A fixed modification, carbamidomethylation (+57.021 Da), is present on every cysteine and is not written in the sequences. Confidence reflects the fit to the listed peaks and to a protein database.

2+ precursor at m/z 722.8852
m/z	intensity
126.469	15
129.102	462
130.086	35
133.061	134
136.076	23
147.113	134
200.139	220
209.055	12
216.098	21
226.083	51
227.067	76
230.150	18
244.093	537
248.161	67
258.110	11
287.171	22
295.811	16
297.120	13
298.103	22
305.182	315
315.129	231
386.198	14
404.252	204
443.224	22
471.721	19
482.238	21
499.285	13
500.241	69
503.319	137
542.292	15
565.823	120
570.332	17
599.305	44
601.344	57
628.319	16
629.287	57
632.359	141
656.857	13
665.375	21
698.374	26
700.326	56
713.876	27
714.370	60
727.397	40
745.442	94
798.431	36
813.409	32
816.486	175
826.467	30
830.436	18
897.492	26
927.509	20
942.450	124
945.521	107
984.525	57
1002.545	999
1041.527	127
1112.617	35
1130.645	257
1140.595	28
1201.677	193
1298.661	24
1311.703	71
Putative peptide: DQAKGEAIEVVGTK
Confidence in the match: 0.99
Mods: none
Calculated mass: 1443.7569 Da
Share of listed intensity explained: 91%
Cleavages seen: 13 of 13
Order not fixed by the main ion series: none
Fragment matches: y1-H2O = 129.102, y1-NH3 = 130.086, y1 = 147.113, AK internal = 200.139, a2 = 216.098, b2-H2O = 226.083, b2-NH3 = 227.067, y2-H2O = 230.150, b2 = 244.093, y2 = 248.161, GEA internal = 258.110, y3-H2O = 287.171, b3-H2O = 297.120, b3-NH3 = 298.103, y3 = 305.182, b3 = 315.129, y4 = 404.252, b4 = 443.224, b5-H2O = 482.238, b5 = 500.241, y5 = 503.319, y11^2 = 565.823, b12^2 = 599.305, y12^2 = 601.344, b6 = 629.287, y6 = 632.359, y13-NH3^2 = 656.857, y13^2 = 665.375, b7 = 700.326, p-H2O^2 = 713.876, p-NH3^2 = 714.370, y7 = 745.442, b8 = 813.409, y8 = 816.486, y9-H2O = 927.509, b9 = 942.450, y9 = 945.521, y10-H2O = 984.525, y10 = 1002.545, b10 = 1041.527, y11-H2O = 1112.617, y11 = 1130.645, b11 = 1140.595, y12 = 1201.677, b13 = 1298.661

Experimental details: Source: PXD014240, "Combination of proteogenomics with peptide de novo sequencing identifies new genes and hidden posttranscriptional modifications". Source organism: Sordaria macrospora. Sample conditions: strain: R19027 (wild type); genotype: wild type; genome: PRJNA391581; material: mycelium; time: 7 days; medium: BMM liquid medium; method: trypsin digestion, pH 8. The digest was prepared with trypsin.